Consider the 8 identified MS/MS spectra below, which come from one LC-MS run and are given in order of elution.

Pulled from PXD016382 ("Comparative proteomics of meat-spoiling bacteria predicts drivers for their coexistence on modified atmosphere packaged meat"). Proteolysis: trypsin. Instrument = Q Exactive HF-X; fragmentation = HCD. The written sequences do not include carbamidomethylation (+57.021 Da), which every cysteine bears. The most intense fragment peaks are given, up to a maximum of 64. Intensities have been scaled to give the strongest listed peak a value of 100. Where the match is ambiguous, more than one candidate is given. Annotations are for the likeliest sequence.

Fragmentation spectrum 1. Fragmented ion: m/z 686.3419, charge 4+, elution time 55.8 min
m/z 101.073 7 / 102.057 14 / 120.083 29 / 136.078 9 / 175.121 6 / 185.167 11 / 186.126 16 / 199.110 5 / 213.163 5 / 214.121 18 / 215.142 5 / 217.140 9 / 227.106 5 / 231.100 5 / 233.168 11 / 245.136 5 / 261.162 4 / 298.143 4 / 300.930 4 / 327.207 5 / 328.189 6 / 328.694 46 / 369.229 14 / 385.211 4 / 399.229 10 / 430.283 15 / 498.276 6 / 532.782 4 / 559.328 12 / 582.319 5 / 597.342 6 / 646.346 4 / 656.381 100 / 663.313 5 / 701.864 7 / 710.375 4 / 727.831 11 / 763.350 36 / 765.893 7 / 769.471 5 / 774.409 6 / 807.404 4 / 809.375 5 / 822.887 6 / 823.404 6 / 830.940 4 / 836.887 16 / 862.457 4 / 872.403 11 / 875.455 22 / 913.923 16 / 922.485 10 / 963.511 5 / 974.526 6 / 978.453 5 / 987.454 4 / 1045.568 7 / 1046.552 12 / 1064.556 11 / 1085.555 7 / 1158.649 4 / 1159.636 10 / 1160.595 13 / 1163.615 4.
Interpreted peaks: 175.121 [y1+ +R], 430.283 [y4+ +AIA], 559.328 [y5+ +E], 656.381 [y6+ +P], 328.694 [y6++], 769.471 [y7+ +I], 245.136 [b2+ +ML], 663.313 [b11++], 727.831 [b12++ +E], 763.350 [b13++ +A], 836.887 [b14++ +F], 872.403 [b15++ +A], 987.454 [b17++ +TE], 913.923 [b16-H2O++], 978.453 [b17-H2O++], 217.140 [a2+], 199.110 [int PE-CO], 227.106 [int PE], 231.100 [int TE], 233.168 [int LF-CO], 261.162 [int LF], 298.143 [int PEA], 385.211 [int EAIA], 102.057 [imm(E)], 120.083 [imm(F)]
Putative peptide: MLFDTHTHLNDEAFATEIPEAIAR
Confidence: good, 90%
Mods: none | Formula: C121H184N32O39S | Cleavages seen: 11 of 23

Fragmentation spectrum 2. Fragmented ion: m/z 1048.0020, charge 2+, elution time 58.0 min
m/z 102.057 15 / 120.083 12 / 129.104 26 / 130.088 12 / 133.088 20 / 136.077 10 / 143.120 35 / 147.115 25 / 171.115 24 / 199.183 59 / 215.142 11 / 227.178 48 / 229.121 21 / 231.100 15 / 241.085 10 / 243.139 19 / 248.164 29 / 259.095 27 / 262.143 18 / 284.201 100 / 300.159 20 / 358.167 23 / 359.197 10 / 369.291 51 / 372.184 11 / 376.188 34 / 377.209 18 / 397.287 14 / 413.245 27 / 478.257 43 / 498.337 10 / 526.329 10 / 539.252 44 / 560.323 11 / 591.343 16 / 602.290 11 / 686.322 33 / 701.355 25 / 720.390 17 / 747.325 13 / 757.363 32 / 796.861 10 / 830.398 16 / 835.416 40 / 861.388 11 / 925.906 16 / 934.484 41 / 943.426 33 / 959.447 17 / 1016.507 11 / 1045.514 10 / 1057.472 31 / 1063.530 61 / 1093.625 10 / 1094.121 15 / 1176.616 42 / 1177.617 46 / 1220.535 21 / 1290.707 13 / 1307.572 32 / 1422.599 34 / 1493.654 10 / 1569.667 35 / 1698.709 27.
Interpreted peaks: 147.115 [y1+ +K], 262.143 [y2+ +D], 376.188 [y3+ +N], 539.252 [y4+ +Y], 686.322 [y5+ +F], 757.363 [y6+ +A], 943.426 [y8+ +GE], 1057.472 [y9+ +N], 1220.535 [y10+ +Y], 1307.572 [y11+ +S], 1422.599 [y12+ +D], 1569.667 [y13+ +F], 1698.709 [y14+ +E], 227.178 [b2+ +LL], 284.201 [b3+ +G], 397.287 [b4+ +I], 526.329 [b5+ +E], 129.104 [y1-H2O+], 130.088 [y1-NH3+], 925.906 [y16-H2O++], 199.183 [a2+], 369.291 [a4+], 498.337 [a5+], 143.120 [int LG-CO], 171.115 [int LG], 215.142 [int IE-CO], 243.139 [int IE], 300.159 [int GIE], 413.245 [int LGIE], 102.057 [imm(E)], 120.083 [imm(F)], 136.077 [imm(Y)]
Putative peptide: LLGIEFDSYNGEAFYNDK
Confidence: firm, 99%
Mods: none | Formula: C96H135N21O32 | Cleavages seen: 15 of 17

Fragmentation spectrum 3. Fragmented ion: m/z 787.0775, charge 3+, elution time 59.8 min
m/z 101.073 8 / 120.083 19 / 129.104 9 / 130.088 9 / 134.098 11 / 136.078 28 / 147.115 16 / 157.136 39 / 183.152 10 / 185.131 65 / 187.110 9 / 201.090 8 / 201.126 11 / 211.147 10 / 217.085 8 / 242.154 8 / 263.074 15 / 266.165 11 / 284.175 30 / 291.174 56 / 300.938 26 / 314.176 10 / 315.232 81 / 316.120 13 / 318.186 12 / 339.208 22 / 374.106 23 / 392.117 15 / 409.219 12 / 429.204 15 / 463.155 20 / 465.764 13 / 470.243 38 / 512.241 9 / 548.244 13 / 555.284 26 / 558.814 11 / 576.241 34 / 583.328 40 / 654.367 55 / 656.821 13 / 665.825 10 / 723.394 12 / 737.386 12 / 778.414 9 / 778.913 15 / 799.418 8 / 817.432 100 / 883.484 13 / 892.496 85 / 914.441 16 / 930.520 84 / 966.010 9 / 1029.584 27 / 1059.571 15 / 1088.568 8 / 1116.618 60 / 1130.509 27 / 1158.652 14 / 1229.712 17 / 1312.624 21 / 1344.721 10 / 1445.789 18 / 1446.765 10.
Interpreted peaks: 147.115 [y1+ +K], 284.175 [y2+ +H], 470.243 [y4+ +GE], 583.328 [y5+ +L], 654.367 [y6+ +A], 817.432 [y7+ +Y], 409.219 [y7++], 930.520 [y8+ +L], 465.764 [y8++], 1029.584 [y9+ +V], 1116.618 [y10+ +S], 558.814 [y10++], 1229.712 [y11+ +I], 1344.721 [y12+ +D], 1445.789 [y13+ +T], 723.394 [y13++], 892.496 [y16++ +PLQ], 966.010 [y17++ +M(ox)], 185.131 [b2+ +IA], 314.176 [b3+ +E], 429.204 [b4+ +D], 576.241 [b5+ +M(ox)], 914.441 [b8+ +PLQ], 1130.509 [b10+ +TD], 129.104 [y1-H2O+], 130.088 [y1-NH3+], 266.165 [y2-H2O+], 799.418 [y7-H2O+], 778.414 [y14-H2O++], 778.913 [y14-NH3++], 883.484 [y16-H2O++], 512.241 [b5-CH4SO+], 1312.624 [b12-H2O+], 157.136 [a2+], 548.244 [a5+], 183.152 [int PL-CO], 187.110 [int SV], 201.090 [int AE], 201.126 [int IS], 211.147 [int PL], 217.085 [int TD], 242.154 [int LQ], 263.074 [int DM(ox)], 316.120 [int AED], 339.208 [int PLQ], 374.106 [int EDM(ox)-H2O], 392.117 [int EDM(ox)], 463.155 [int AEDM(ox)], 555.284 [int PLQTD], 101.073 [imm(Q)], 136.078 [imm(Y)]
Putative peptide: IAEDM(ox)PLQTDISVLYALGEHK
Confidence: firm, 99%
Mods: oxidation on M5 | Formula: C104H167N25O35S | Cleavages seen: 16 of 20

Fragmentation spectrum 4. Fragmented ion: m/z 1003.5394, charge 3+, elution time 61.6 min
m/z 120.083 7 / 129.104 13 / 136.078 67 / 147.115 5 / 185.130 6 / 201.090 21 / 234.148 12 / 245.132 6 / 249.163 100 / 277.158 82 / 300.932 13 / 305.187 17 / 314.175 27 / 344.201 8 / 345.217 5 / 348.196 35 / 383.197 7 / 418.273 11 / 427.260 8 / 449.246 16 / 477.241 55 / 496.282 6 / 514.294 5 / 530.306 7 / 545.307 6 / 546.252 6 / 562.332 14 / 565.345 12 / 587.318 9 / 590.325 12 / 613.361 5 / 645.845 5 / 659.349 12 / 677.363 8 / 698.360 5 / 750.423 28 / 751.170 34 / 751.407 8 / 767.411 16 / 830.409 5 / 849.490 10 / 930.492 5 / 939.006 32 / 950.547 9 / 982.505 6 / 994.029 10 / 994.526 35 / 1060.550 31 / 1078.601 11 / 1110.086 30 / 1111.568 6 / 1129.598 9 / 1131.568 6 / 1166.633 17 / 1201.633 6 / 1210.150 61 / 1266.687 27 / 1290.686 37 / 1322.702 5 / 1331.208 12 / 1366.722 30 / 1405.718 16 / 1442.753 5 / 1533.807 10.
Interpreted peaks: 147.115 [y1+ +K], 234.148 [y2+ +S], 305.187 [y3+ +A], 418.273 [y4+ +L], 565.345 [y5+ +F], 750.423 [y7+ +GQ], 849.490 [y8+ +V], 950.547 [y9+ +T], 1078.601 [y10+ +Q], 1290.686 [y12+ +PD], 645.845 [y12++], 1405.718 [y13+ +D], 1533.807 [y14+ +K], 767.411 [y14++], 939.006 [y17++ +PFV], 1060.550 [y19++ +DQ], 1110.086 [y20++ +V], 1166.633 [y21++ +L], 1210.150 [y22++ +S], 1266.687 [y23++ +I], 1331.208 [y24++ +E], 1366.722 [y25++ +A], 277.158 [b2+ +YL], 348.196 [b3+ +A], 477.241 [b4+ +E], 590.325 [b5+ +I], 677.363 [b6+ +S], 129.104 [y1-H2O+], 930.492 [y17-NH3++], 994.029 [y18-H2O++], 994.526 [y18-NH3++], 1201.633 [y22-NH3++], 1322.702 [y24-NH3++], 659.349 [b6-H2O+], 249.163 [a2+], 449.246 [a4+], 562.332 [a5+], 185.130 [int LA], 201.090 [int AE], 245.132 [int PF], 314.175 [int LAE], 344.201 [int PFV], 427.260 [int LAEI], 120.083 [imm(F)], 136.078 [imm(Y)]
Putative peptide: YLAEISLVDQPFVKDPDQTVGQFLASK
Confidence: firm, 99%
Mods: none | Formula: C138H214N32O43 | Cleavages seen: 20 of 26

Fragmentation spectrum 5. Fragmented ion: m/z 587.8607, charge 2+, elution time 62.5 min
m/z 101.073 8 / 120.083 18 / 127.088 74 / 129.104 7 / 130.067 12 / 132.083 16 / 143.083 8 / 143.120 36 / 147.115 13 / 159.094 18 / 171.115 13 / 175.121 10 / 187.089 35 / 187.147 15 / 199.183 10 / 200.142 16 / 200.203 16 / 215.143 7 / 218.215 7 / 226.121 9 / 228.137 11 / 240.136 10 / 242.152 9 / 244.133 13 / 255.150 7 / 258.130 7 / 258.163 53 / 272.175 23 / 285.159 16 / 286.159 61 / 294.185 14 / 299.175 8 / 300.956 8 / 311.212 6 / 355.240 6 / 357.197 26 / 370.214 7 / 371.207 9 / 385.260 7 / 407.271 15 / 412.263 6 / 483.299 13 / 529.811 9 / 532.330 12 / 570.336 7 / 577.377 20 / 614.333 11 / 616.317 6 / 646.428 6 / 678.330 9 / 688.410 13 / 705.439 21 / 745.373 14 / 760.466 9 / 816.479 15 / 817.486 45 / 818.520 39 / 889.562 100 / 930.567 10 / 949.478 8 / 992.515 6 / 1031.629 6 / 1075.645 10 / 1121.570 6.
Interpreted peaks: 147.115 [y1+ +K], 294.185 [y2+ +F], 407.271 [y3+ +L], 577.377 [y5+ +GL], 705.439 [y6+ +Q], 818.520 [y7+ +I], 889.562 [y8+ +A], 1075.645 [y9+ +W], 286.159 [b2+ +VW], 357.197 [b3+ +A], 129.104 [y1-H2O+], 688.410 [y6-NH3+], 529.811 [y9-NH3++], 258.163 [a2+], 242.152 [int IQ], 299.175 [int IQG], 370.214 [int AIQG], 412.263 [int IQGL], 101.073 [imm(Q)], 120.083 [imm(F)], 159.094 [imm(W)]
Putative peptide: VWAIQGLLFK
Confidence: firm, 99%
Mods: none | Formula: C59H91N13O12 | Cleavages seen: 8 of 9
Probably co-isolated: GLNLLQEFVMGSVSHK [z=3] - 171.115 [b2+], 285.159 [b3+], 371.207 [y3+], 614.333 [y6+], 745.373 [y7+]

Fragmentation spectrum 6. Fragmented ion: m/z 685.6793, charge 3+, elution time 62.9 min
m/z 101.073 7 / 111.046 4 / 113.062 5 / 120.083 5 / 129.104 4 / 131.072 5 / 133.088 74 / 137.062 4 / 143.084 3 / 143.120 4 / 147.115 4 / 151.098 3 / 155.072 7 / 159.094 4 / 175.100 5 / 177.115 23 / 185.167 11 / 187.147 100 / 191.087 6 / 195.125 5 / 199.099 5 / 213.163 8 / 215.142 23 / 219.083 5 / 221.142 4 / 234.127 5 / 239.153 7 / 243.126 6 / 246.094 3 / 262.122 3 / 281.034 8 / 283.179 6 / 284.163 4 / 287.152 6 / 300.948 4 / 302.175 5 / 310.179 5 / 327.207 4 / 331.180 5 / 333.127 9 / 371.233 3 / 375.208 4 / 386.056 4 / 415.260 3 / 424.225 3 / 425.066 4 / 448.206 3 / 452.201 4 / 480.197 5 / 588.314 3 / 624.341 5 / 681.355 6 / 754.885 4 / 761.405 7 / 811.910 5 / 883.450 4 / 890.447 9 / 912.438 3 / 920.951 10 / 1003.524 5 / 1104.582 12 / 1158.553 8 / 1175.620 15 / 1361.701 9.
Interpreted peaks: 147.115 [y1+ +K], 310.179 [y2+ +Y], 424.225 [y3+ +N], 624.341 [y5+ +SL], 761.405 [y6+ +H], 890.447 [y7+ +E], 1003.524 [y8+ +I], 1104.582 [y9+ +T], 1175.620 [y10+ +A], 588.314 [y10++], 1361.701 [y11+ +W], 681.355 [y11++], 754.885 [y12++ +F], 811.910 [y13++ +N], 920.951 [y15++ +SM], 215.142 [b2+ +TL], 302.175 [b3+ +S], 129.104 [y1-H2O+], 912.438 [y15-NH3++], 284.163 [b3-H2O+], 187.147 [a2+], 191.087 [int SM-CO], 219.083 [int SM], 234.127 [int NF-CO], 246.094 [int MN], 262.122 [int NF], 333.127 [int SMN], 448.206 [int NFW], 480.197 [int SMNF], 120.083 [imm(F)], 159.094 [imm(W)]
Putative peptide: TLSMNFWATIEHSLNYK
Confidence: firm, 99%
Mods: none | Formula: C94H139N23O27S | Cleavages seen: 14 of 16

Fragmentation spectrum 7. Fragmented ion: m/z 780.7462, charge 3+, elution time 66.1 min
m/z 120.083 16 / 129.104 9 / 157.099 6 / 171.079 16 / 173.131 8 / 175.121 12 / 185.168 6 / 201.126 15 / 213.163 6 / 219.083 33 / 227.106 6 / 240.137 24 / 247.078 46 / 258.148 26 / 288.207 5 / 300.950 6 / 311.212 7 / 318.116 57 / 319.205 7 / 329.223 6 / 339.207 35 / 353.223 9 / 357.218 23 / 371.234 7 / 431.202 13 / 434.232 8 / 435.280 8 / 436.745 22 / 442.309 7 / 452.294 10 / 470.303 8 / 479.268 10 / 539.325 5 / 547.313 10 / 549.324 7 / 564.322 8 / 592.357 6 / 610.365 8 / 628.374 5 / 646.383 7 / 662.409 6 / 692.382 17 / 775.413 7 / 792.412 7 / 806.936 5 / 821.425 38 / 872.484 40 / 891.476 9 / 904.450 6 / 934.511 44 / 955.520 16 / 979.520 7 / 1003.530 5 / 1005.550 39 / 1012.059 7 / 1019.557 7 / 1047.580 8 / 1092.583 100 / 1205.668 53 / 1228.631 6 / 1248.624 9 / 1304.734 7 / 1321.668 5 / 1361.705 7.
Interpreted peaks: 319.205 [y3+ +TAK], 434.232 [y4+ +D], 547.313 [y5+ +L], 646.383 [y6+ +V], 872.484 [y8+ +PE], 436.745 [y8++], 1019.557 [y9+ +F], 1248.624 [y11+ +ND], 1361.705 [y12+ +L], 955.520 [y17++], 1012.059 [y18++ +I], 1047.580 [y19++ +A], 247.078 [b2+ +DM], 318.116 [b3+ +A], 431.202 [b4+ +I], 979.520 [b9+], 1092.583 [b10+ +L], 1321.668 [b12+ +ND], 129.104 [y1-H2O+], 201.126 [y2-NH3+], 628.374 [y6-H2O+], 1003.530 [y18-NH3++], 219.083 [a2+], 185.168 [int IV-CO], 213.163 [int IV], 227.106 [int PE], 120.083 [imm(F)]
Putative peptide: DMAIVAQHLLNDFPEVLDTAK
Confidence: firm, 99%
Mods: none | Formula: C104H166N26O33S | Cleavages seen: 11 of 20

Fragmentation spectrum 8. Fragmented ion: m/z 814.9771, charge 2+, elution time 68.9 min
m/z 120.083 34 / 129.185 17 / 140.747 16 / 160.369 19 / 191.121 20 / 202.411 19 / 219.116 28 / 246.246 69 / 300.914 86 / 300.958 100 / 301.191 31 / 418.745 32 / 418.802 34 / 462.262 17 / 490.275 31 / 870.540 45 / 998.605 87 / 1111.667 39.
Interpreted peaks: 301.191 [y3+ +GPK], 870.540 [y8+], 998.605 [y9+ +Q], 1111.667 [y10+ +L], 219.116 [b2+ +FA], 191.121 [a2+], 120.083 [imm(F)]
Putative peptide: FAEGLLQTLIEIGPK
Confidence: good, 90%
Mods: none | Formula: C76H125N17O22 | Cleavages seen: 5 of 14